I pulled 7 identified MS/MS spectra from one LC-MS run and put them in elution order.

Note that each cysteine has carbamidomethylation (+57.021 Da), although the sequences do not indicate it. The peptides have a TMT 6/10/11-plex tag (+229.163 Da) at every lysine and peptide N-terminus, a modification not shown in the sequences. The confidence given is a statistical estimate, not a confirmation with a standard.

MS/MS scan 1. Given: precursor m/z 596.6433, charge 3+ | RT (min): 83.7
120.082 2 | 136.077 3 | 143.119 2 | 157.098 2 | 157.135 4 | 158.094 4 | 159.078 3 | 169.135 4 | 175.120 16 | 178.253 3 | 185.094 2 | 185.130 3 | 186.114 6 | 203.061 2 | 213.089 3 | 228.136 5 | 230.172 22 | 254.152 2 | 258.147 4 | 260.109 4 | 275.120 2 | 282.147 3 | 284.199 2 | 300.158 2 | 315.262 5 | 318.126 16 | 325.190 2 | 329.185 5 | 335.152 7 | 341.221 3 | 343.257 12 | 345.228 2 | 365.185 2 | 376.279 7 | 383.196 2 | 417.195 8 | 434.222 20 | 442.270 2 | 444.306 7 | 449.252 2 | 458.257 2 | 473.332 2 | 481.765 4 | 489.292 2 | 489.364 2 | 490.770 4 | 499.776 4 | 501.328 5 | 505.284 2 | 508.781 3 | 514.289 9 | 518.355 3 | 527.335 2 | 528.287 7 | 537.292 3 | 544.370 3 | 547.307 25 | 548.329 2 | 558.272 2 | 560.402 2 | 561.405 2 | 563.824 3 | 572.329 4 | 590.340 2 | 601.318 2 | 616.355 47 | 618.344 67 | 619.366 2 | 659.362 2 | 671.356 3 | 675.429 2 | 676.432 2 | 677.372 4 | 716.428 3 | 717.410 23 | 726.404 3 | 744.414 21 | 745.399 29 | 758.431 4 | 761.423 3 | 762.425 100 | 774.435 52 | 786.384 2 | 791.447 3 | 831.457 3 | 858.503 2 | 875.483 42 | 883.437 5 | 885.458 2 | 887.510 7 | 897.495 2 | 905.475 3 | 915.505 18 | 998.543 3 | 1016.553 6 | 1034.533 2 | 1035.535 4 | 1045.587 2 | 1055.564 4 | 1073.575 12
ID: TGTTSLDPDIYGYR
Estimated probability: 0.90
Monoisotopic mass: 1786.8940 Da
Species: Desulfitobacterium hafniense
Matched peaks: y1 (175.120), y4 (558.272), y5 (671.356), y6 (786.384), y7 (883.437), b3 (489.292), b4 (590.340), b5 (677.372), y1-NH3 (158.094), b4-H2O (572.329), b5-H2O (659.362), immonium Y (136.077), intact tag (230.172)

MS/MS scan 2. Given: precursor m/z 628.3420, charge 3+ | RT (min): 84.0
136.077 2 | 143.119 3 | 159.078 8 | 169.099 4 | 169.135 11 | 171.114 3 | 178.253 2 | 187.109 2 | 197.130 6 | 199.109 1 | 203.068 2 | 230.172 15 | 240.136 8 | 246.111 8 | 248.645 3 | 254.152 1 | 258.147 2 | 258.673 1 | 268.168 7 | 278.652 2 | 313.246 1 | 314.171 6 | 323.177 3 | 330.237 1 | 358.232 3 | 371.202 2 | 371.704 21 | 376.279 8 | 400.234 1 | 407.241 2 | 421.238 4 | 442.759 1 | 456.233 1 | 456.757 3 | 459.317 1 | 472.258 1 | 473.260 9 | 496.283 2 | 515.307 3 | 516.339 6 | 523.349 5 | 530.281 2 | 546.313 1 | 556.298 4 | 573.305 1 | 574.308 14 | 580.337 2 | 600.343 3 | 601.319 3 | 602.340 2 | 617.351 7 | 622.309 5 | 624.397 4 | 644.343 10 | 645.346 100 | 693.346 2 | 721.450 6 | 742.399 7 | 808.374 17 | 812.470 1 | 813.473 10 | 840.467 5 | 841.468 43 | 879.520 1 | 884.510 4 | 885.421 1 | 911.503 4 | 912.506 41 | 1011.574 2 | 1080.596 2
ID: YNDADPVGTPTFK
Estimated probability: 0.90
Monoisotopic mass: 1881.9878 Da
Species: Desulfitobacterium hafniense
Matched peaks: y1 (376.279), y2 (523.349), y3 (624.397), y4 (721.450), y6 (879.520), y10+++ (421.238), b3 (622.309), b4 (693.346), b5 (808.374), immonium Y (136.077), intact tag (230.172)

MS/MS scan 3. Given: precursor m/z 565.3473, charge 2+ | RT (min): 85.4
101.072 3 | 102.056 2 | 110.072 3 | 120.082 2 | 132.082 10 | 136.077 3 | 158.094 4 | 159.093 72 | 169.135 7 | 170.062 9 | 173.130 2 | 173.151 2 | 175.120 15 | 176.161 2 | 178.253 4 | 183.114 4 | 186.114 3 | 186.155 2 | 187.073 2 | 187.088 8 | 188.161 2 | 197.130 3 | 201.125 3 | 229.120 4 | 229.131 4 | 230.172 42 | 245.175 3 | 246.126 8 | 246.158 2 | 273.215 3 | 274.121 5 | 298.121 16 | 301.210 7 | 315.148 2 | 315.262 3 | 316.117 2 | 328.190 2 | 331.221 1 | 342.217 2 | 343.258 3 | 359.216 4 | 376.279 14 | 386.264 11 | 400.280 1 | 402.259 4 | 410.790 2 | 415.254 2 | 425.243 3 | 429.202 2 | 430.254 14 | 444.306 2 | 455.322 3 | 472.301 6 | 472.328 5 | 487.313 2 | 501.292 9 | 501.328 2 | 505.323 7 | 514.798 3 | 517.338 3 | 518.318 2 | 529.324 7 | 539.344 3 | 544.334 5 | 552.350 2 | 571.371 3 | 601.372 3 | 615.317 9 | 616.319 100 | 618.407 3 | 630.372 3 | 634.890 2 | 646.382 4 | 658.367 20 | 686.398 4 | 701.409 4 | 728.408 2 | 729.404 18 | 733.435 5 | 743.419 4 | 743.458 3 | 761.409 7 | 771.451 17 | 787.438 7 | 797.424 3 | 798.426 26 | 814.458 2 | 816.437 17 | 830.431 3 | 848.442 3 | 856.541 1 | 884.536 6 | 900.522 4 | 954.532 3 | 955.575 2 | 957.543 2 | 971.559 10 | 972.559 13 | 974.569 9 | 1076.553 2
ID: LGEELLAR
Estimated probability: 0.90
Monoisotopic mass: 1128.6706 Da
Species: Desulfitobacterium hafniense
Matched peaks: y1 (175.120), y2 (246.158), y4 (472.328), y5 (601.372), y7 (787.438), b1 (343.258), b2 (400.280), b3 (529.324), b4 (658.367), b5 (771.451), b6 (884.536), b7 (955.575), y1-NH3 (158.094), y2-NH3 (229.131), y3-NH3 (342.217), a1 (315.262), a3 (501.328), a4 (630.372), a5 (743.458), a6 (856.541), immonium E (102.056), intact tag (230.172)

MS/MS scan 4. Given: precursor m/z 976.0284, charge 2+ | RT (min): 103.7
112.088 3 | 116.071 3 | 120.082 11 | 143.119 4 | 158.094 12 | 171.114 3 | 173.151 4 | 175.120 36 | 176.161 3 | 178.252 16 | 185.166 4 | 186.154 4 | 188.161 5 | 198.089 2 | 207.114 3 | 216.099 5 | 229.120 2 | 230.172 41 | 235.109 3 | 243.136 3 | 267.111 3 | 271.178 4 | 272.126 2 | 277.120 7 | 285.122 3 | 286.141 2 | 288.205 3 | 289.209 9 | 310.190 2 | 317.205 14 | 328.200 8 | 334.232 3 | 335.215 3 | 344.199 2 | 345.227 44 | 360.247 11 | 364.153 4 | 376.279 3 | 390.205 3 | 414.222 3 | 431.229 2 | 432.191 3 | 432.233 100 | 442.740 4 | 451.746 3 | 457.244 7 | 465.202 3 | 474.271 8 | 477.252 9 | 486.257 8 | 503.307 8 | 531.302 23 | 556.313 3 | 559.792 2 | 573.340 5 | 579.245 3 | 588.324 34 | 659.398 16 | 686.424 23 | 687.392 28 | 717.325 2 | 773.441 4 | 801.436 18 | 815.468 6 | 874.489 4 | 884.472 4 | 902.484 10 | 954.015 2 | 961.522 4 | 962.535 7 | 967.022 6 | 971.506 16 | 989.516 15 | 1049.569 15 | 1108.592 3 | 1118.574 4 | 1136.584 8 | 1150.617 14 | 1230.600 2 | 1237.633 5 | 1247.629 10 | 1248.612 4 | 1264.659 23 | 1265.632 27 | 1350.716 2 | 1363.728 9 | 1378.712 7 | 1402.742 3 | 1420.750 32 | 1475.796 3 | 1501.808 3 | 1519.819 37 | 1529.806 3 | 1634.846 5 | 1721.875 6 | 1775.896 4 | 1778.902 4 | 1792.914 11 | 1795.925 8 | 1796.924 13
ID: SDVGVNTSFELVEGLR
Estimated probability: 0.99
Monoisotopic mass: 1950.0261 Da
Species: Desulfitobacterium hafniense
Matched peaks: y1 (175.120), y2 (288.205), y3 (345.227), y4 (474.271), y5 (573.340), y6 (686.424), y7 (815.468), y8 (962.535), y9 (1049.569), y10 (1150.617), y11 (1264.659), y12 (1363.728), y13 (1420.750), y14 (1519.819), y15 (1634.846), b1 (317.205), b2 (432.233), b3 (531.302), b4 (588.324), b5 (687.392), b6 (801.436), b7 (902.484), b8 (989.516), b9 (1136.584), b10 (1265.632), b11 (1378.712), y1-NH3 (158.094), y2-NH3 (271.178), y3-NH3 (328.200), y4-NH3 (457.244), y5-NH3 (556.313), y13-H2O (1402.742), y14-H2O (1501.808), b2-H2O (414.222), b7-H2O (884.472), b8-H2O (971.506), b9-H2O (1118.574), b10-H2O (1247.629), b10-NH3 (1248.612), a1 (289.209), a3 (503.307), a5 (659.398), a6 (773.441), a7 (874.489), a8 (961.522), a9 (1108.592), a10 (1237.633), a11 (1350.716), precursor-H2O++ (967.022), int GL-CO (143.119), int GL (171.114), int NT-H2O (198.089), int SF-CO (207.114), int NT (216.099), int VE (229.120), int SF (235.109), int EL (243.136), int DVG (272.126), int FE (277.120), int VEG (286.141), int SFE (364.153), int FEL (390.205), int TSFE (465.202), immonium R-NH3 (112.088), immonium F (120.082), intact tag (230.172)

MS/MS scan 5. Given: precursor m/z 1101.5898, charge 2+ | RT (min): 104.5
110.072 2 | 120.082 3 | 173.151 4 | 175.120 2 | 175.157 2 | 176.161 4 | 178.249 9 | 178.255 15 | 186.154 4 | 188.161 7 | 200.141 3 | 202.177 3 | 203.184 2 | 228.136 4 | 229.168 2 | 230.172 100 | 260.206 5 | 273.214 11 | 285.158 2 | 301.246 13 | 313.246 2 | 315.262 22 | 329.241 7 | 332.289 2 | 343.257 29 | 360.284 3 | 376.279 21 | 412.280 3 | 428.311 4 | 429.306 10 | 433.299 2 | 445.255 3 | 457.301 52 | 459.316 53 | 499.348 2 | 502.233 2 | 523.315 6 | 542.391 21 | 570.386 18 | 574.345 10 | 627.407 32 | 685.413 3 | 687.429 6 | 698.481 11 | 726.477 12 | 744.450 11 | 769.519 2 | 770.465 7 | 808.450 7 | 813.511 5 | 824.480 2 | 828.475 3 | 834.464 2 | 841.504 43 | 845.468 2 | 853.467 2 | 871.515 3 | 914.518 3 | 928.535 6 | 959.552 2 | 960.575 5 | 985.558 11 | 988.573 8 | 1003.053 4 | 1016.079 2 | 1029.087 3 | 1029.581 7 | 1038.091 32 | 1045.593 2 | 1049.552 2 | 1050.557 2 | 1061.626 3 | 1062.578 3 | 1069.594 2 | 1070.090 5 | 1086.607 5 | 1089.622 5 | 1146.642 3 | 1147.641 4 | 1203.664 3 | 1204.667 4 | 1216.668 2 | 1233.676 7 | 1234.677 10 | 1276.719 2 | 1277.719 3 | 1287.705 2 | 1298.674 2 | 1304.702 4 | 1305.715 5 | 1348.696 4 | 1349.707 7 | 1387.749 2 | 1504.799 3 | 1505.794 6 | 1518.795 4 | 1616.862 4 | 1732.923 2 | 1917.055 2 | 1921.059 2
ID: LNLGVDFTGGTM[Oxidation]LDM[Oxidation]K
Estimated probability: 0.99
Monoisotopic mass: 2201.1478 Da
Species: Desulfitobacterium hafniense
Matched peaks: y1 (376.279), y2 (523.315), b1 (343.257), b2 (457.301), b3 (570.386), b4 (627.407), b5 (726.477), b6 (841.504), b7 (988.573), b8 (1089.622), b9 (1146.642), b10 (1203.664), y2-CH4SO (459.316), y3-CH4SO (574.345), y4-CH4SO (687.429), y5-CH4SO (834.464), y8-CH4SO (1049.552), b6-NH3 (824.480), b12-CH4SO (1387.749), a1 (315.262), a2 (429.306), a3 (542.391), a5 (698.481), a6 (813.511), a7 (960.575), a8 (1061.626), precursor-CH4SO++ (1069.594), int NLG (285.158), immonium F (120.082), intact tag (230.172), y8-CH4SO iso1 (1050.557), precursor-CH4SO++ iso1 (1070.090), b10 iso1 (1204.667)

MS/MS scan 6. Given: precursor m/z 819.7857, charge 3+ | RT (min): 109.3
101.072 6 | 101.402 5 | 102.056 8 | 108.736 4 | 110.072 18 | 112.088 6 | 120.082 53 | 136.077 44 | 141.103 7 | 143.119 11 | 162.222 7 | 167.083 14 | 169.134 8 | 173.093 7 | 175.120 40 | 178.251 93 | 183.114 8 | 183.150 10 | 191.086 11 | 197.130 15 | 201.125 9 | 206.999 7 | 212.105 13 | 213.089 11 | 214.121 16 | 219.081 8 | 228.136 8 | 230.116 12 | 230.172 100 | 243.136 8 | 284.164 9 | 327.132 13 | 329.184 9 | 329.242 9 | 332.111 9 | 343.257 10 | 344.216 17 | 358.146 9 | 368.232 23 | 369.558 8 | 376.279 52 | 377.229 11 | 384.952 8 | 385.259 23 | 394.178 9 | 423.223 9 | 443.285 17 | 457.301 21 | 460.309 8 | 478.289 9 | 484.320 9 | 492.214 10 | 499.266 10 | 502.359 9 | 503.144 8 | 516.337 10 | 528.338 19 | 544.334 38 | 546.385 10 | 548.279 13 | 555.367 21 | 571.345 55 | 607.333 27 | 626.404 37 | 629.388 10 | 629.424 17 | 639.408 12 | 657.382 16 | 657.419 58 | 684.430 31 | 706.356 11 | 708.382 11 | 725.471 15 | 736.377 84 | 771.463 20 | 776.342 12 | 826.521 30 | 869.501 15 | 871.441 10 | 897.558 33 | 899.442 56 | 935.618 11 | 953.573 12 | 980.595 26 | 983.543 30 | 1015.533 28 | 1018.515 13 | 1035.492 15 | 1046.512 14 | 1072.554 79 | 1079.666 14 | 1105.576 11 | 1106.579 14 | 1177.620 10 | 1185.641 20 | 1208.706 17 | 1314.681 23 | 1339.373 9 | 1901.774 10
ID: NVQLSEDGLEVM[Oxidation]ATVAGLPLR
Estimated probability: 0.99
Monoisotopic mass: 2456.3148 Da
Species: Desulfitobacterium hafniense
Matched peaks: y1 (175.120), y3 (385.259), y5 (555.367), y6 (626.404), y7 (725.471), y8 (826.521), y9 (897.558), b1 (344.216), b2 (443.285), b3 (571.345), b4 (684.430), b5 (771.463), b7 (1015.533), b8 (1072.554), b9 (1185.641), b10 (1314.681), y3-NH3 (368.232), y10-CH4SO (980.595), y11-CH4SO (1079.666), y12-CH4SO (1208.706), int VAG (228.136), int QLS (329.184), int SED (332.111), immonium Q (101.072), immonium E (102.056), immonium R-NH3 (112.088), intact tag (230.172)

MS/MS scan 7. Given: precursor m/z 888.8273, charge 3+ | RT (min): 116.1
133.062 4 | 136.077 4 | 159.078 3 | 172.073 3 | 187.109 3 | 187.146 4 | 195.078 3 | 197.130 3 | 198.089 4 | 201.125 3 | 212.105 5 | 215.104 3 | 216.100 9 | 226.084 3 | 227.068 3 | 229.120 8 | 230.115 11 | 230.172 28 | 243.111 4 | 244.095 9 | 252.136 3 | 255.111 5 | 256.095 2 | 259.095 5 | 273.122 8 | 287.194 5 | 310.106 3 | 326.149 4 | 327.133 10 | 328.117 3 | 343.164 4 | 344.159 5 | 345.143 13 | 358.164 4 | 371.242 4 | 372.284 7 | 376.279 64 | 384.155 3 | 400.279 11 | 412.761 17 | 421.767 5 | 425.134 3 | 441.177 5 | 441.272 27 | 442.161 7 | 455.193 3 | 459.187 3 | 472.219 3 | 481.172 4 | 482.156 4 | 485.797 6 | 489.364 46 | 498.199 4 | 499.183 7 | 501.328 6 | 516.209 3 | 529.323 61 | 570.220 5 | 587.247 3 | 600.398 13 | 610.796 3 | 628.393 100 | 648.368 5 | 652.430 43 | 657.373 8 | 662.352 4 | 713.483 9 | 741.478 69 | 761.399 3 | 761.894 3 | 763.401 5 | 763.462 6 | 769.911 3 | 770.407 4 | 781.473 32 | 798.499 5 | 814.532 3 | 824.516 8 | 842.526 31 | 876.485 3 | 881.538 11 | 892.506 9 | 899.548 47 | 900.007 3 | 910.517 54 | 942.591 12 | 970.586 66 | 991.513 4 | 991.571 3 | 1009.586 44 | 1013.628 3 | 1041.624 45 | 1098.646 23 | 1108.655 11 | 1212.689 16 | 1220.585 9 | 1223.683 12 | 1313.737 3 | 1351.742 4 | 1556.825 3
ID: GIEVITGAAGNTQDVVEEYLK
Estimated probability: 0.99
Monoisotopic mass: 2663.4424 Da
Species: Desulfitobacterium hafniense
Matched peaks: y1 (376.279), y2 (489.364), y3 (652.430), y4 (781.473), y5 (910.517), y6 (1009.586), y7 (1108.655), y8 (1223.683), y9 (1351.742), b1 (287.194), b2 (400.279), b3 (529.323), b4 (628.393), b5 (741.478), b6 (842.526), b7 (899.548), b8 (970.586), b9 (1041.624), b10 (1098.646), b11 (1212.689), b12 (1313.737), b14 (1556.825), y4-H2O (763.462), y5-H2O (892.506), y6-H2O (991.571), b6-H2O (824.516), b7-H2O (881.538), a2 (372.284), a3 (501.328), a4 (600.398), a5 (713.483), a6 (814.532), a8 (942.591), a9 (1013.628), int TG (159.078), int GN (172.073), int DV-CO (187.109), int NT-H2O (198.089), int EV-CO (201.125), int TQ-H2O (212.105), int DV (215.104), int NT (216.100), int EV (229.120), int TQ (230.115), int AGN (243.111), int QD (244.095), int GNT-H2O (255.111), int EE (259.095), int GNT (273.122), int NTQ-H2O (326.149), int TQD-H2O (327.133), int QDV (343.164), int NTQ (344.159), int TQD (345.143), int VEE (358.164), int NTQD (459.187), immonium Y (136.077), intact tag (230.172)

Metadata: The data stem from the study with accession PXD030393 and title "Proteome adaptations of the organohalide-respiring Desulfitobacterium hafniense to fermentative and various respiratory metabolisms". Sample from Desulfitobacterium hafniense DCB-2. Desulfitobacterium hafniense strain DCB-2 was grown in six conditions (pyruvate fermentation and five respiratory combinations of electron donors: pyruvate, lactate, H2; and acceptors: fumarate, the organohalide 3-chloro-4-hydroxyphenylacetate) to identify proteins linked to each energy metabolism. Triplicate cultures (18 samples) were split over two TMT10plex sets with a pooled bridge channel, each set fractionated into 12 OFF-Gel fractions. Sample details: strain: DCB-2; material: cells; extract: OFF-Gel peptide fraction; fraction: 01. enzyme=trypsin. MS2 spectra: HCD, acquired on Orbitrap Fusion Lumos.